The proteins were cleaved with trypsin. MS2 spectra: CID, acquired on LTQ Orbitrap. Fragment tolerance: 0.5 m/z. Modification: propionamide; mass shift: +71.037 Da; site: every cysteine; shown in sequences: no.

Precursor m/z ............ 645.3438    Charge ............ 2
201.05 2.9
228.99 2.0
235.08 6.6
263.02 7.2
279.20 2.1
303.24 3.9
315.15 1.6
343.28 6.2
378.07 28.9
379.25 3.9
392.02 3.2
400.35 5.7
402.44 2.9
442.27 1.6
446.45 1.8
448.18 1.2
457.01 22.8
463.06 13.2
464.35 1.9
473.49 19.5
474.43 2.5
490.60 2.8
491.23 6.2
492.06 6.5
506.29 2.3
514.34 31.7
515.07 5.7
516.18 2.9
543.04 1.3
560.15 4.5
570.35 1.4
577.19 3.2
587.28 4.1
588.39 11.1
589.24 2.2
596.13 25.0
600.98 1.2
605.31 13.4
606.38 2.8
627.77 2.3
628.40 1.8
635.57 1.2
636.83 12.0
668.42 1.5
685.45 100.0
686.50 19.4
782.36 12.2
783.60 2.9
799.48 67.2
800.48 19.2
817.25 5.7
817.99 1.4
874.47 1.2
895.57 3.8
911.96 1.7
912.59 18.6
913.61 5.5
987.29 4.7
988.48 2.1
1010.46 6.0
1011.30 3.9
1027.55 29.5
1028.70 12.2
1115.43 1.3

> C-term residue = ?
Arginine, R.

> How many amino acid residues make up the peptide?
11 residues in total.

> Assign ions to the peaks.
685.45: y6 | 799.48: y7 | 514.34: y9^2 | 1027.55: y9 | 378.07: b3 | 596.13: y10^2 | 457.01: y8^2 | 473.49: y4 | 686.50: y6 13C | 800.48: y7 13C | 912.59: y8 | 605.31: b5 | 782.36: y7-NH3 | 1028.70: y9 13C | 588.39: y5 | 263.02: b2 | 235.08: a2 | 491.23: b4 | 343.28: y6^2 | 1010.46: y9-NH3 | 817.25: b7 | 400.35: y7^2 | 913.61: y8 13C | 587.28: b5-H2O | 1011.30: y9-NH3 13C | 303.24: y2 | 379.25: b3 13C | 895.57: y8-NH3 | 402.44: y3 | 606.38: b5 13C | 474.43: y4 13C | 589.24: y5 13C | 570.35: y5-H2O

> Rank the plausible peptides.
{"VYDINPDAVKR": "firm, 99%"}